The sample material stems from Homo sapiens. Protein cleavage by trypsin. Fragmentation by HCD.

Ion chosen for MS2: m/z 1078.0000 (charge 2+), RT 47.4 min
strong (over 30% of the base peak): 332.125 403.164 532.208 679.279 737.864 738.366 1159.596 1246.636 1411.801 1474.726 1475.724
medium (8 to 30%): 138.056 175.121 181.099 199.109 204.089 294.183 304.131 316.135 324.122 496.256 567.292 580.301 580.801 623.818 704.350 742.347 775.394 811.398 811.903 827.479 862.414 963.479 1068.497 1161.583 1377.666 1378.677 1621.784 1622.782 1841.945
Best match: [Acetyl]-YQAEFPMSPVTSAHAGTYR
Reliability: 99%
Calculated mass: 2153.9840 Da
Intensity explained: 61%
Bond coverage: 12 of 18
Measured neutral mass: 2153.985 Da
Stretches of unproven order: Y1-E4, P9-V10, G16-Y18
What each peak is: y1 = 175.121; y4 = 496.256; y5 = 567.292; y6 = 704.350; y7 = 775.394; y8 = 862.414; y9 = 963.479; y11 = 1159.596; y11++ = 580.301; y12 = 1246.636; y12++ = 623.818; y13 = 1377.666; y14 = 1474.726; y14++ = 737.864; y15 = 1621.784; y15++ = 811.398; b2-H2O = 316.135; y11++ M+1 = 580.801; y14++ M+1 = 738.366; y15++ M+1 = 811.903; y13 M+1 = 1378.677; y14 M+1 = 1475.724; y15 M+1 = 1622.782